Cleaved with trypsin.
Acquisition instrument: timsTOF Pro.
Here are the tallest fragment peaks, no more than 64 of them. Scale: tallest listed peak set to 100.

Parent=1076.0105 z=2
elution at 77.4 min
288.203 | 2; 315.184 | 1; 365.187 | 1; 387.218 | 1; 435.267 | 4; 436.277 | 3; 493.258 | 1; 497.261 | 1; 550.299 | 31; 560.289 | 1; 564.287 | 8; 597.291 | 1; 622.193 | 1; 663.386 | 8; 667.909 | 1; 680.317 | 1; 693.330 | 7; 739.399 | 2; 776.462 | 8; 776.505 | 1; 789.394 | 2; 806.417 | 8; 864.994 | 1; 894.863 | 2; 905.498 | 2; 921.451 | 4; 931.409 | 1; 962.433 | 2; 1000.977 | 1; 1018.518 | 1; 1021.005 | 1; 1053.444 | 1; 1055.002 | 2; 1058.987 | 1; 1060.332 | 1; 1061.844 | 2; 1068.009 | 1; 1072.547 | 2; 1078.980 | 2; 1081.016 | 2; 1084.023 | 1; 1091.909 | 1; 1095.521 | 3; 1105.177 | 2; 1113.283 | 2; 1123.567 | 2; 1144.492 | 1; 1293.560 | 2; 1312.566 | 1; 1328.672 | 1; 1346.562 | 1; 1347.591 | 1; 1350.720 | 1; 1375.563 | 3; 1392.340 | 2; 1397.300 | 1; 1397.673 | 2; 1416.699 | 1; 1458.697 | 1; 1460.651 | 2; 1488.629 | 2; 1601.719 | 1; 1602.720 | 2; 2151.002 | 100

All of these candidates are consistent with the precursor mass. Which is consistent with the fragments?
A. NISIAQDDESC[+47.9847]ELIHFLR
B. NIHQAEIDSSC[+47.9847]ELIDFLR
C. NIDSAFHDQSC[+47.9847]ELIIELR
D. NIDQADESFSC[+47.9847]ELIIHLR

B, i.e. NIHQAEIDSSC[+47.9847]ELIDFLR. Matches among the b and y ions: 3 for A, 18 for B, 3 for C and 2 for D.

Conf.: 90%
Annotated peaks: y2+ = 288.20, b3+ = 365.19, y3+ = 435.27, b4+ = 493.26, y4+ = 550.30, b5+ = 564.29, y5+ = 663.39, b6+ = 693.33, y6+ = 776.46, b7-NH3+ = 789.39, b7+ = 806.42, y7+ = 905.50, b8+ = 921.45, y16++ = 962.43, b10+ = 1095.52, b12+ = 1375.56, y12+ = 1458.70, b13+ = 1488.63, b14+ = 1601.72, b14+ 13C = 1602.72, precursor+ = 2151.00